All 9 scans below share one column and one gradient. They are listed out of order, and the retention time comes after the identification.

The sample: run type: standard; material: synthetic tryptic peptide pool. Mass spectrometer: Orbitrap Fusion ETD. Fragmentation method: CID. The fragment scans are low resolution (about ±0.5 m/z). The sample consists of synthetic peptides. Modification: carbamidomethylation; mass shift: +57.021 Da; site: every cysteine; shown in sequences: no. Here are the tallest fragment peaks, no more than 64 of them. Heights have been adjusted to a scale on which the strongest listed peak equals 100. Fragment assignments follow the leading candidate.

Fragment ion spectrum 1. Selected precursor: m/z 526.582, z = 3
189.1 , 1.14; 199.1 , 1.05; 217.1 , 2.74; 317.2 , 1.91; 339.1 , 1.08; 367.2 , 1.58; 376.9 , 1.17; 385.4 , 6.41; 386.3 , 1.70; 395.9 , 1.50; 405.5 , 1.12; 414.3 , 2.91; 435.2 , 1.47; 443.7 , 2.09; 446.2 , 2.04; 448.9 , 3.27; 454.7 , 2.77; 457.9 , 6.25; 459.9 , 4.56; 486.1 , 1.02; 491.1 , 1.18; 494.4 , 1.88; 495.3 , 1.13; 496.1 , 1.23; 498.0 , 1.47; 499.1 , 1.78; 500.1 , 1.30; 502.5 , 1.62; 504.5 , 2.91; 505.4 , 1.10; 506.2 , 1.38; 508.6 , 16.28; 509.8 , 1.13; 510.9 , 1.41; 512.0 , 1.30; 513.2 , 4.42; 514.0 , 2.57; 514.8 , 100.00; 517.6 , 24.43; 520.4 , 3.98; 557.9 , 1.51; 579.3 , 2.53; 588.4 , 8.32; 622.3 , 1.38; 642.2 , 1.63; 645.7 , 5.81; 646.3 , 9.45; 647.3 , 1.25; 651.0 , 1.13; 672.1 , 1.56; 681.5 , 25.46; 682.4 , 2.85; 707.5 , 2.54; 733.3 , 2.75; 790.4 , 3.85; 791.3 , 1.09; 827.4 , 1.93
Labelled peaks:
446.2 y4
646.3 y6
733.3 y7
790.4 y8
459.9 y9++
588.4 y11++
645.7 y12++
681.5 y13++
217.1 b2
514.8 y10-H2O++
579.3 y11-H2O++
414.3 b8-H2O++
707.5 b14-H2O++
647.3 y6 isotope
791.3 y8 isotope
Putative peptide: ESADEQKGSEAEGLK (secure)
Retention time: 13.3 min

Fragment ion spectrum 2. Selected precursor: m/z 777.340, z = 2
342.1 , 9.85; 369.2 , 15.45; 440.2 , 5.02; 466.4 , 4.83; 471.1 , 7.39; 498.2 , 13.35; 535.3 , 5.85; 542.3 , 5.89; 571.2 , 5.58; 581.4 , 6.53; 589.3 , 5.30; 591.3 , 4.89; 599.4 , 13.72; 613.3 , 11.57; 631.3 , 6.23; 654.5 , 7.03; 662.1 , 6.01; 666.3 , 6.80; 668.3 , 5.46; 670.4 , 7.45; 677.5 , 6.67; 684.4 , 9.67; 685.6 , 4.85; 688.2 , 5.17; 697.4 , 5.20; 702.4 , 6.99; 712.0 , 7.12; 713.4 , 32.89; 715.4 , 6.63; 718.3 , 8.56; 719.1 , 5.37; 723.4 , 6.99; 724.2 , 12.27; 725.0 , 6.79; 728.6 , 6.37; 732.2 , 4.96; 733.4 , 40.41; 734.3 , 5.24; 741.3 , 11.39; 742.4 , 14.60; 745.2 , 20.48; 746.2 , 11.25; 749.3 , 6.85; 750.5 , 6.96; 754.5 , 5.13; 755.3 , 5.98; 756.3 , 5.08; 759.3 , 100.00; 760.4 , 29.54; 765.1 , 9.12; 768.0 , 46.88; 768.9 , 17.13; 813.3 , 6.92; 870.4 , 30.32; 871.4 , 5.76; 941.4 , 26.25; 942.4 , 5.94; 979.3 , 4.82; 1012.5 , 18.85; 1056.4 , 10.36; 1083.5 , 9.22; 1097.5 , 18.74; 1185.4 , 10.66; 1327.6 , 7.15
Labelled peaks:
369.2 y3
498.2 y4
742.4 y6
813.3 y7
870.4 y8
1012.5 y10
1083.5 y11
1327.6 y13
342.1 b3
684.4 b7
741.3 b8
1056.4 b11
1185.4 b12
666.3 b7-H2O
723.4 b8-H2O
613.3 b6 or y5
941.4 y9 or b10
768.0 parent-H2O++
871.4 y8 isotope
Putative peptide: PEDEAAAGAEDEPPR (secure)
Retention time: 17.1 min

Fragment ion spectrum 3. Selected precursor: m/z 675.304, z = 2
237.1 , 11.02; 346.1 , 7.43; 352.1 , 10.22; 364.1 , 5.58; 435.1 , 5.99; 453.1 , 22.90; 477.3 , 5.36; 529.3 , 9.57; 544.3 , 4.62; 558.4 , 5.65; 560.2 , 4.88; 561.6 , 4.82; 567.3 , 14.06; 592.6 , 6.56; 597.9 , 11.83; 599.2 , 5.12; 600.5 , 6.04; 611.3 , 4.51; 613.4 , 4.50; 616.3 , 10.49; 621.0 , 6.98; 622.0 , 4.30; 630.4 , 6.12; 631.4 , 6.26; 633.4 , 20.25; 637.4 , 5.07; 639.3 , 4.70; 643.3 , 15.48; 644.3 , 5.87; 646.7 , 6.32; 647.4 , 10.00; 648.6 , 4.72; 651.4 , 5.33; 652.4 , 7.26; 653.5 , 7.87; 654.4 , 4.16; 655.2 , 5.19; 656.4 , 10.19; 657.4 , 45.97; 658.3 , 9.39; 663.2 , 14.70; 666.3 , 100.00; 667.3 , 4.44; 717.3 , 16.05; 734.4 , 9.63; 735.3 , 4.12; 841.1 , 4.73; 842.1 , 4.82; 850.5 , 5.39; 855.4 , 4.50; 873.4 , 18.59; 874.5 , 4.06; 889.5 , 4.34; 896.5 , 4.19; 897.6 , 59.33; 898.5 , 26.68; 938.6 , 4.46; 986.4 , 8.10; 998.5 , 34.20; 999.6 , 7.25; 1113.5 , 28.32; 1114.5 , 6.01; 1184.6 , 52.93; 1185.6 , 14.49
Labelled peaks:
237.1 y2
352.1 y3
453.1 y4
717.3 y6
873.4 y7
986.4 y8
567.3 y9++
364.1 b3
477.3 b4
633.4 b5
734.4 b6
897.6 b7
998.5 b8
1113.5 b9
1184.6 b10
435.1 y4-H2O
855.4 y7-H2O
346.1 b3-H2O
616.3 y5 or b5-NH3
666.3 parent-H2O++
735.3 b6 isotope
874.5 y7 isotope
898.5 b7 isotope
999.6 b8 isotope
1114.5 b9 isotope
1185.6 b10 isotope
Putative peptide: DTFLRTYTDAM(+15.99) (secure)
Retention time: 33.4 min

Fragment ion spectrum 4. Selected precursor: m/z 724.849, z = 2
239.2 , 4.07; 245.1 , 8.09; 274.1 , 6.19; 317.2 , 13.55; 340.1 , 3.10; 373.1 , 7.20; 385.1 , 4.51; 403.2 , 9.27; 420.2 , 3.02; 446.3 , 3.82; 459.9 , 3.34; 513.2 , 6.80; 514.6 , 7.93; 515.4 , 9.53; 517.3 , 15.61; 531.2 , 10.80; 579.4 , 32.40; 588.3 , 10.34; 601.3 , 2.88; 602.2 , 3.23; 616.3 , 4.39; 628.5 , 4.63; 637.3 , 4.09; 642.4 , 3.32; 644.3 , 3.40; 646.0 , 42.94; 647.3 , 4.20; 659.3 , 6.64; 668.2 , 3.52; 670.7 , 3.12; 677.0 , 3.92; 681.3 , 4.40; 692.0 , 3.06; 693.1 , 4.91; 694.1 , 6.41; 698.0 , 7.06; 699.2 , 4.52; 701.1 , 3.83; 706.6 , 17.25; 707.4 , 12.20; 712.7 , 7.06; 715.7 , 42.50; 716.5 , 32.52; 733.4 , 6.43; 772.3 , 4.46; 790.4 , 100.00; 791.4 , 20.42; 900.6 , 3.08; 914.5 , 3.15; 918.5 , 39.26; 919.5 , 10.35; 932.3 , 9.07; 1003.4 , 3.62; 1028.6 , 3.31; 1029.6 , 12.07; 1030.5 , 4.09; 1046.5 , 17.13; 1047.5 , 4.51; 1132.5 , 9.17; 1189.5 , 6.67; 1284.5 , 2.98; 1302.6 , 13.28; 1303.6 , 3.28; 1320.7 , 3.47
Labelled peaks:
317.2 y3
446.3 y4
517.3 y5
733.4 y7
790.4 y8
918.5 y9
459.9 y9++
1046.5 y10
588.3 y11++
646.0 y12++
274.1 b3
403.2 b4
531.2 b5
659.3 b6
932.3 b9
1003.4 b10
1132.5 b11
1189.5 b12
1302.6 b13
772.3 y8-H2O
900.6 y9-H2O
1028.6 y10-H2O
1029.6 y10-NH3
579.4 y11-H2O++
385.1 b4-H2O
513.2 b5-H2O
642.4 b6-NH3
914.5 b9-H2O
1284.5 b13-H2O
715.7 parent-H2O++
791.4 y8 isotope
919.5 y9 isotope
1030.5 y10-NH3 isotope
1047.5 y10 isotope
1303.6 b13 isotope
Putative peptide: SADEQKGSEAEGLK (secure)
Retention time: 11.9 min

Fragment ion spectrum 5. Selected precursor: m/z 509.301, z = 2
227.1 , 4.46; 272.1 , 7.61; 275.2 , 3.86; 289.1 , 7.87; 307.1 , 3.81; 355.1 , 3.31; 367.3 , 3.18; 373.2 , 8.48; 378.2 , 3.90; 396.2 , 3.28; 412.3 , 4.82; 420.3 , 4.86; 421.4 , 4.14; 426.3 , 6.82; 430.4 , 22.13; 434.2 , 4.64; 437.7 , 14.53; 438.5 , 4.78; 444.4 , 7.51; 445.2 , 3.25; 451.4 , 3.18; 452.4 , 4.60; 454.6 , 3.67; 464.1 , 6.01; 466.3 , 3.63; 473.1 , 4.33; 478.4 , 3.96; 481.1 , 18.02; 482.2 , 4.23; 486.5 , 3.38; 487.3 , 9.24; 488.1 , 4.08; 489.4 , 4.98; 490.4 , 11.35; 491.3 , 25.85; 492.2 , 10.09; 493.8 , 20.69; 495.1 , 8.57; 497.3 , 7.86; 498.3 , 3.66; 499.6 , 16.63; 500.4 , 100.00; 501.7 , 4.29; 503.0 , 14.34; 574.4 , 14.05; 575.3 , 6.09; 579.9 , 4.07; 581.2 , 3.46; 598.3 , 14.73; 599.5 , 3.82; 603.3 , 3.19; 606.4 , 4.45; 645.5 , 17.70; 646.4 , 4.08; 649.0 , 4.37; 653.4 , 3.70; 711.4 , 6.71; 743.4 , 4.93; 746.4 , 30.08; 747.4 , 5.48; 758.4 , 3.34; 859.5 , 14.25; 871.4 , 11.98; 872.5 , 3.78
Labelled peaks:
487.3 y4
574.4 y5
746.4 y7
859.5 y8
430.4 y8++
272.1 b3
444.4 b5
758.4 b8
871.4 b9
426.3 b5-H2O
373.2 b4 or y3
645.5 y6 or b7
500.4 parent-H2O++
488.1 y4 isotope
575.3 y5 isotope
747.4 y7 isotope
872.5 b9 isotope
Putative peptide: SALTASNLLK (secure)
Retention time: 33.8 min

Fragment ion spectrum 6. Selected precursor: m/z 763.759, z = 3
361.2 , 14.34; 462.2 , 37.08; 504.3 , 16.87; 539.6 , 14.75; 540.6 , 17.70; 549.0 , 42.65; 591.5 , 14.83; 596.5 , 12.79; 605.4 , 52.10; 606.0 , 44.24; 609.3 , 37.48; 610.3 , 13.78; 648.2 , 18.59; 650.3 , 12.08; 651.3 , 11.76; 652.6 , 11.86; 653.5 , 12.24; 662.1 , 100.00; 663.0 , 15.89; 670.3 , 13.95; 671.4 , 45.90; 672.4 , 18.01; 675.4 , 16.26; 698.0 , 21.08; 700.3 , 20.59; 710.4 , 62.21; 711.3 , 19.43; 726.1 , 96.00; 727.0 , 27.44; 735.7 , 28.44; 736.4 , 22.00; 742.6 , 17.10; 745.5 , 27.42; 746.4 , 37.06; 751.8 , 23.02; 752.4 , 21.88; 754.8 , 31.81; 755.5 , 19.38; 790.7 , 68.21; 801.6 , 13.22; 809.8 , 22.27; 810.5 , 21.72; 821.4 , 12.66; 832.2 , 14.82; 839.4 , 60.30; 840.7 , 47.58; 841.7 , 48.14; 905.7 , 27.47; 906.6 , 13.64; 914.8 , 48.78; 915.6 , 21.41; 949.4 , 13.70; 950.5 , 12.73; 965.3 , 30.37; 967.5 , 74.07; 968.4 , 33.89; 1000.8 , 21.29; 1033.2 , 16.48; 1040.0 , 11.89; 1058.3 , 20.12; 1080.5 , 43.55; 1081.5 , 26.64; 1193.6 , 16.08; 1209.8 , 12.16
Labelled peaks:
361.2 y3
462.2 y4
609.3 y5
710.4 y6
839.4 y7
967.5 y8
1080.5 y9
1193.6 y10
809.8 y14++
1040.0 y18++
671.4 b6
549.0 b10++
1209.8 b11
605.4 b11++
662.1 b12++
726.1 b13++
790.7 b14++
914.8 b16++
965.3 b17++
1000.8 b18++
1058.3 b19++
821.4 y7-H2O
949.4 y8-H2O
596.5 b11-H2O++
832.2 b15-H2O++
905.7 b16-H2O++
610.3 y5 isotope
672.4 b6 isotope
711.3 y6 isotope
968.4 y8 isotope
1081.5 y9 isotope
Putative peptide: PLHLPIPQSLLLQETFTADR (secure)
Retention time: 52.1 min

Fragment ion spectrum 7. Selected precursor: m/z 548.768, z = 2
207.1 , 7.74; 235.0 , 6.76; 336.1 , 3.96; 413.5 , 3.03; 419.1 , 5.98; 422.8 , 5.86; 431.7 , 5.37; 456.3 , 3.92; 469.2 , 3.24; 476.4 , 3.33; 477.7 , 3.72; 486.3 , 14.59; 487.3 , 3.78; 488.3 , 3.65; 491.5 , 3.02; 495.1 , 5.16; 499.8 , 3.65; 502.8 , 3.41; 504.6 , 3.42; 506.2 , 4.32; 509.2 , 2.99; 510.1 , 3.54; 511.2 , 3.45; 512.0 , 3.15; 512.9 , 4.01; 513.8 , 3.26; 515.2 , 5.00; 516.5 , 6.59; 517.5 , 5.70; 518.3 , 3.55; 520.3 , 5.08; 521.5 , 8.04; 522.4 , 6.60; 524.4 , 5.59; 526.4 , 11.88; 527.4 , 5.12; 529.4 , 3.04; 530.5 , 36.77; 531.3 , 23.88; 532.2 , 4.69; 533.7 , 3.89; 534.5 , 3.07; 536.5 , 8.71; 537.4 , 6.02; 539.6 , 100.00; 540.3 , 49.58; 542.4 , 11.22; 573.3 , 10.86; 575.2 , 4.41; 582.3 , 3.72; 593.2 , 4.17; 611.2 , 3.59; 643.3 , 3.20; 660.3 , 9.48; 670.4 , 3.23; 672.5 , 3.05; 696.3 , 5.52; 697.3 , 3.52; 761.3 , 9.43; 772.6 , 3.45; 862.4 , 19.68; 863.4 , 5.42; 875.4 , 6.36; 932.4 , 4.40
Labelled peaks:
486.3 y4
573.3 y5
660.3 y6
761.3 y7
862.4 y8
235.0 b2
336.1 b3
524.4 b5
469.2 y4-NH3
643.3 y6-NH3
419.1 b4-H2O
506.2 b5-H2O
593.2 b6-H2O
932.4 b9-H2O
207.1 a2
539.6 parent-H2O++
487.3 y4 isotope
863.4 y8 isotope
Putative peptide: SFTTSSPQNK (secure)
Retention time: 13.8 min

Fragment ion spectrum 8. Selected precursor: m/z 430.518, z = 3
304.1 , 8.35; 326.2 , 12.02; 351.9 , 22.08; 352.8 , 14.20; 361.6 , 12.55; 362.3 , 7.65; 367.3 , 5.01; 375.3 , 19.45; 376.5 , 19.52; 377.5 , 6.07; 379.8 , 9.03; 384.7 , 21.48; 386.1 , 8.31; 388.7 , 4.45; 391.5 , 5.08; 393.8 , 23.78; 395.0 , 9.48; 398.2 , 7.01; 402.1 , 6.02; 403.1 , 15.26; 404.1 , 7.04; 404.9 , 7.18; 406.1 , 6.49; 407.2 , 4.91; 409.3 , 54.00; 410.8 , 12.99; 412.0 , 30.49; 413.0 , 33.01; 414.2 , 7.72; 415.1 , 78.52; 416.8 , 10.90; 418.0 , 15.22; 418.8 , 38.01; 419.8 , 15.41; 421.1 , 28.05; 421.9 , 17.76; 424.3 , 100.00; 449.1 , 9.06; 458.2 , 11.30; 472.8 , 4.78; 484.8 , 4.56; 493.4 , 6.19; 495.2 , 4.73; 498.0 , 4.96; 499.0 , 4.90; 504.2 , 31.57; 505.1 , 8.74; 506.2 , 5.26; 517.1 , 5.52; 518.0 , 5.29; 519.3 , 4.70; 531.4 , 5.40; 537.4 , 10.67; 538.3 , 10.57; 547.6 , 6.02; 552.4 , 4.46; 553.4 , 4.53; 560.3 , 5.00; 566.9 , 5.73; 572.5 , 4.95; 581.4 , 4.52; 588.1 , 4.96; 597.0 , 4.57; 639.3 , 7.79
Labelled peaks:
304.1 y2
375.3 y3
504.2 y4
326.2 y5++
639.3 b6
393.8 b7++
458.2 b8++
505.1 y4 isotope
Putative peptide: GIHDDTM(+15.99)EAER (secure)
Retention time: 11.1 min

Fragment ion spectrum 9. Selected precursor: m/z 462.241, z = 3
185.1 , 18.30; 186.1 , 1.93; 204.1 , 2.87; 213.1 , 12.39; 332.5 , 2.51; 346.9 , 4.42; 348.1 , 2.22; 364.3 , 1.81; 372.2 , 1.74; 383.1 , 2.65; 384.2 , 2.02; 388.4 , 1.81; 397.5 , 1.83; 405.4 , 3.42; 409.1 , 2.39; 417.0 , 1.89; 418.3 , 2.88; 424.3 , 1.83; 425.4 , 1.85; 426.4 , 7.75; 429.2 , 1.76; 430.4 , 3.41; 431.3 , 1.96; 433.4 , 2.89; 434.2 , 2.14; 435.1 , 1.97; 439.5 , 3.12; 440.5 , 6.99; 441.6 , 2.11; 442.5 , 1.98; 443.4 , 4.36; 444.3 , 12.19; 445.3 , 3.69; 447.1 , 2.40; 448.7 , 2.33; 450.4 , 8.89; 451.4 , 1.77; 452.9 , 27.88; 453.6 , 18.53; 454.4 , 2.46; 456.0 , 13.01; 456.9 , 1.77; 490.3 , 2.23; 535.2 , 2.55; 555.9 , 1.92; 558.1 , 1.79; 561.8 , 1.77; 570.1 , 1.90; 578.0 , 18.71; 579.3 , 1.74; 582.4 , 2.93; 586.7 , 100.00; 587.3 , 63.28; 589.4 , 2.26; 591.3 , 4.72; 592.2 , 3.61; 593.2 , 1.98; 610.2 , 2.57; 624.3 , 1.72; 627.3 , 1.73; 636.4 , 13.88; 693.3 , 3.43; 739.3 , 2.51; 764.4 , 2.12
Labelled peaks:
204.1 y2
535.2 y5
693.3 y7
764.4 y8
586.7 y12++
636.4 y13++
213.1 b2
591.3 b12++
578.0 y12-H2O++
185.1 a2
Putative peptide: LVGTHLATGESDGK (secure)
Retention time: 18.7 min